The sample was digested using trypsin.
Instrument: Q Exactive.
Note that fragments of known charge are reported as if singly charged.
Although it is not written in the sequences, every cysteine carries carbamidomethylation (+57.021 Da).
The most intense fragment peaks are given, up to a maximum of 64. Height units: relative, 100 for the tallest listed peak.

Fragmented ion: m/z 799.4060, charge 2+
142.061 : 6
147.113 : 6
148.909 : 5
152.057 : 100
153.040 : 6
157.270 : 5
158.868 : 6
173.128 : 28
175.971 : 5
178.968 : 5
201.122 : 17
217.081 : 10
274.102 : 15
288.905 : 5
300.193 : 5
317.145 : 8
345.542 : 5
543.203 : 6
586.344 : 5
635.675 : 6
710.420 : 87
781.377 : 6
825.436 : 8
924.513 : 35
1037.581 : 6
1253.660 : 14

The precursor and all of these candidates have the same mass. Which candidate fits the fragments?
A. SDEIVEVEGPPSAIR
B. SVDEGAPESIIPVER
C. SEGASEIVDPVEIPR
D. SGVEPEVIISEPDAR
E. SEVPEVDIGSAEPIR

SEGASEIVDPVEIPR, option C. Count the b and y ions that match: 0 for A, 0 for B, 7 for C, 1 for D and 1 for E.

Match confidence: very high, 99%
Assigned peaks:
710.420: y6
825.436: y7
924.513: y8
1037.581: y9
1253.660: y11
217.081: b2
274.102: b3
543.203: b6-H2O